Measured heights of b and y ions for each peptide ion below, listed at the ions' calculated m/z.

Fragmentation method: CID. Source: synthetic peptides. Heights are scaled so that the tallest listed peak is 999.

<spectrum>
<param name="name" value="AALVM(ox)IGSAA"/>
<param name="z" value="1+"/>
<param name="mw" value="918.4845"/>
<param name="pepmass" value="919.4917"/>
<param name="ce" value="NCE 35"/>
<mz>418.230 502.269 565.265 615.353 664.333 672.375 759.407 777.417 830.444</mz>
<intensity>10 80 80 200 40 130 260 30 999</intensity>
<ann>"y5" "b5" "y6" "b6" "y7" "b7" "b8" "y8" "b9"</ann>
</spectrum>

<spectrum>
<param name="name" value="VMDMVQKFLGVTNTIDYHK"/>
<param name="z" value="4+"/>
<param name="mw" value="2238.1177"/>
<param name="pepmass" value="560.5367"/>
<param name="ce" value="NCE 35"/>
<mz>231.116 346.143 416.706 445.722 447.235 477.184 490.241 496.246 512.612 545.780 546.783 574.291 588.321 630.833 632.001 670.344 675.346 704.311 714.024 776.394 782.897 832.406 890.437 979.474</mz>
<intensity>30 20 10 10 30 20 30 40 20 30 60 190 30 70 60 999 30 40 380 20 20 20 10 10</intensity>
<ann>"b2" "b3" "b7 2+" "y7 2+" "y3" "b4" "b8 2+" "y8 2+" "y13 3+" "y9 2+" "b9 2+" "y10 2+" "y15 3+" "y11 2+" "y16 3+" "y17 3+" "y5" "b6" "y18 3+" "y6" "b14 2+" "b7" "y7" "b8"</ann>
</spectrum>

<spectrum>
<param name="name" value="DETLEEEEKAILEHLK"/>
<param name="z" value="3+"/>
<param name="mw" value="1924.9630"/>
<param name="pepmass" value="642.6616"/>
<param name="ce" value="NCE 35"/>
<mz>245.077 346.124 397.256 412.255 459.209 476.303 526.298 540.824 552.241 588.251 605.346 669.867 717.294 734.388 752.466 790.930 823.504 833.894 841.454 890.436 975.379 1174.511</mz>
<intensity>80 50 30 10 10 20 40 30 20 50 20 80 10 300 40 350 20 40 999 60 10 50</intensity>
<ann>"b2" "b3" "y3" "y7 2+" "b4" "y8 2+" "y4" "y9 2+" "b9 2+" "b5" "y10 2+" "y11 2+" "b6" "y12 2+" "y6" "y13 2+" "y7" "b14 2+" "y14 2+" "b15 2+" "b8" "b10"</ann>
</spectrum>

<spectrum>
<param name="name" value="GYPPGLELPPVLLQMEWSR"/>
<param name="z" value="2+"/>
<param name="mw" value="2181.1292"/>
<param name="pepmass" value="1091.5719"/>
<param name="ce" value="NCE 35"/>
<mz>714.346 799.424 827.430 981.529 1062.540 1355.714 1468.798 1597.841</mz>
<intensity>10 20 100 999 10 200 30 20</intensity>
<ann>"b7" "y13 2+" "b8" "y17 2+" "y8" "y11" "y12" "y13"</ann>
</spectrum>

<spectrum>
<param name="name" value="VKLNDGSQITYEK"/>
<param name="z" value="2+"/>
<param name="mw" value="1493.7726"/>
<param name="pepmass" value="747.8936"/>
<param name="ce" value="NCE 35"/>
<mz>228.171 276.155 314.177 341.255 391.208 434.724 439.219 455.298 463.235 478.264 520.748 540.266 570.325 577.770 610.320 627.346 634.312 653.350 674.841 698.359 714.378 781.409 842.437 868.441 925.463 955.521 1040.490 1056.568 1154.532 1219.632 1267.616 1348.674</mz>
<intensity>48 71 71 166 24 24 166 119 48 48 71 309 642 95 95 95 238 238 214 928 285 119 95 166 999 238 999 262 500 119 856 190</intensity>
<ann>"b2" "y2" "b6 2+" "b3" "y6 2+" "y7 2+" "y3" "b4" "y8 2+" "b9 2+" "y9 2+" "y4" "b5" "y10 2+" "b11 2+" "b6" "y11 2+" "y5" "b12 2+" "y12 2+" "b7" "y6" "b8" "y7" "y8" "b9" "y9" "b10" "y10" "b11" "y11" "b12"</ann>
</spectrum>

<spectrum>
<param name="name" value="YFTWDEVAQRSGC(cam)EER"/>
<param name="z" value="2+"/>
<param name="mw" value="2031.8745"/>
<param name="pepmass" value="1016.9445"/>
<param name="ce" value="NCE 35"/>
<mz>304.162 412.187 433.204 546.746 593.235 596.280 650.256 660.802 718.315 720.831 737.288 811.355 842.336 861.879 893.389 935.413 941.404 1092.485 1191.553 1296.601 1320.596 1383.633 1440.654 1600.685 1729.728 1858.770</mz>
<intensity>70 20 20 20 10 160 70 999 30 30 190 30 20 90 20 40 30 20 20 80 20 20 10 20 170 90</intensity>
<ann>"y2" "b3" "y3" "y9 2+" "y4" "y10 2+" "y5" "y11 2+" "y12 2+" "b12 2+" "y6" "y13 2+" "b6" "y14 2+" "y7" "y15 2+" "b7" "y9" "y10" "b10" "y11" "b11" "b12" "b13" "b14" "b15"</ann>
</spectrum>

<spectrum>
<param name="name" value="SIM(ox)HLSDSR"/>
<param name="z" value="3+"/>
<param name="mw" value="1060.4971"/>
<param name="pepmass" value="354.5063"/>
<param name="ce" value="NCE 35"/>
<mz>201.123 262.151 289.151 343.171 377.178 400.684 431.198 464.210 485.218 487.740 577.294</mz>
<intensity>70 140 10 10 20 40 999 40 20 40 20</intensity>
<ann>"b2" "y2" "y5 2+" "b6 2+" "y3" "b7 2+" "y7 2+" "y4" "b4" "y8 2+" "y5"</ann>
</spectrum>

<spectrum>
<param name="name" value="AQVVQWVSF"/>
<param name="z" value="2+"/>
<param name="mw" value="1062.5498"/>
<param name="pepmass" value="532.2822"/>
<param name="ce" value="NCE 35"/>
<mz>166.086 200.103 253.118 299.171 352.187 398.240 526.298 538.266 666.325 712.378 765.393 811.446 898.478</mz>
<intensity>845 231 845 461 461 999 615 384 461 615 231 999 922</intensity>
<ann>"y1" "b2" "y2" "b3" "y3" "b4" "b5" "y4" "y5" "b6" "y6" "b7" "b8"</ann>
</spectrum>

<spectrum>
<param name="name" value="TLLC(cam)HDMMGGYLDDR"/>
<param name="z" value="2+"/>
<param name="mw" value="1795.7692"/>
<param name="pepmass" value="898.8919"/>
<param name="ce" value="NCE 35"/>
<mz>290.146 328.223 398.185 405.173 488.254 501.714 518.257 529.226 530.225 586.739 625.313 640.267 655.269 681.320 696.809 735.284 738.342 740.340 754.323 791.826 795.363 811.836 848.368 871.380 926.404 1002.421 1057.444 1059.442 1116.464 1172.471 1279.527 1309.530 1392.611 1469.561 1507.638 1582.645 1622.665</mz>
<intensity>310 30 20 90 50 10 140 20 10 30 170 30 430 140 30 879 240 420 20 989 999 50 180 759 559 400 739 200 100 899 170 669 110 250 589 100 200</intensity>
<ann>"y2" "b3" "y7 2+" "y3" "b4" "b8 2+" "y4" "y9 2+" "b9 2+" "y10 2+" "b5" "b11 2+" "y11 2+" "y5" "b12 2+" "y12 2+" "y6" "b6" "b13 2+" "y13 2+" "y7" "b14 2+" "y14 2+" "b7" "y8" "b8" "y9" "b9" "b10" "y10" "b11" "y11" "b12" "y12" "b13" "y13" "b14"</ann>
</spectrum>

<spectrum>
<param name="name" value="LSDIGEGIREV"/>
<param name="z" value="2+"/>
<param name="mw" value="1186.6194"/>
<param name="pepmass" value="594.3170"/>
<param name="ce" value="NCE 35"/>
<mz>201.123 247.129 316.150 403.230 429.234 436.745 471.256 486.256 494.259 516.314 535.777 537.775 573.336 615.298 672.320 702.378 759.400 785.404 872.484 941.505 987.511 1070.548 1074.543</mz>
<intensity>80 20 290 519 190 10 40 100 50 100 400 40 440 130 50 180 999 210 160 170 170 30 40</intensity>
<ann>"b2" "y2" "b3" "y3" "b4" "y8 2+" "b9 2+" "b5" "y9 2+" "y4" "b10 2+" "y10 2+" "y5" "b6" "b7" "y6" "y7" "b8" "y8" "b9" "y9" "b10" "y10"</ann>
</spectrum>

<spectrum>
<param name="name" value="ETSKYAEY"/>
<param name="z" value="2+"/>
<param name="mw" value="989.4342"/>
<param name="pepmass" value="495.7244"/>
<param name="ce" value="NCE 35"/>
<mz>182.081 231.098 311.124 380.679 382.161 405.187 545.224 673.319 680.325 760.351 809.368</mz>
<intensity>999 40 240 20 80 40 380 60 40 140 220</intensity>
<ann>"y1" "b2" "y2" "y6 2+" "y3" "b7 2+" "y4" "y5" "b6" "y6" "b7"</ann>
</spectrum>

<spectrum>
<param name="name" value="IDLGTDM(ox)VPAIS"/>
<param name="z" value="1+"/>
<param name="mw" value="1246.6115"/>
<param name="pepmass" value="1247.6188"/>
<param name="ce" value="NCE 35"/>
<mz>387.224 615.298 633.328 748.355 762.334 861.402 906.424 958.455 1019.508 1029.492 1142.576</mz>
<intensity>20 70 90 160 50 869 10 10 60 160 999</intensity>
<ann>"y4" "b6" "y6" "y7" "b7" "b8" "y9" "b9" "y10" "b10" "b11"</ann>
</spectrum>